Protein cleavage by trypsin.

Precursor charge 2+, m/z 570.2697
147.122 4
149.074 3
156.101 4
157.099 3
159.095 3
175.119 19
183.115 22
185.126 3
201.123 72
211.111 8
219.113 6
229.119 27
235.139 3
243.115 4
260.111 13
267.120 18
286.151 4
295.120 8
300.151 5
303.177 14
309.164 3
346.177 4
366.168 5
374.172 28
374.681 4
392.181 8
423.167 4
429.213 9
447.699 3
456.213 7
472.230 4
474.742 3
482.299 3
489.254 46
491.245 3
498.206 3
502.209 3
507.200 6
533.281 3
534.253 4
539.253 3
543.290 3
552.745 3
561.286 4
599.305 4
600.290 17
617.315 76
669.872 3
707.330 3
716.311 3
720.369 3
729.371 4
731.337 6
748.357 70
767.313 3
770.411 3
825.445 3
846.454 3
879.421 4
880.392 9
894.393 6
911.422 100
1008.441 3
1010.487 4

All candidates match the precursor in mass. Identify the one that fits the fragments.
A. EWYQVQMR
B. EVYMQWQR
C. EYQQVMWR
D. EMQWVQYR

B, i.e. EVYMQWQR. Matched b and y ions: 3 for A, 12 for B, 2 for C and 2 for D.

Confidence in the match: confident
Ions assigned: 175.119 -> y1, 201.123 -> a2, 229.119 -> b2, 286.151 -> y2-17, 303.177 -> y2, 309.164 -> y4^2+, 366.168 -> y5-17^2+, 374.172 -> b3-18, 374.681 -> y5^2+, 392.181 -> b3, 423.167 -> internal YMQ, 447.699 -> y6-17^2+, 456.213 -> y6^2+, 472.230 -> y3-17, 489.254 -> y3, 599.305 -> y4-18, 600.290 -> y4-17, 617.315 -> y4, 748.357 -> y5, 894.393 -> y6-17, 911.422 -> y6, 1010.487 -> y7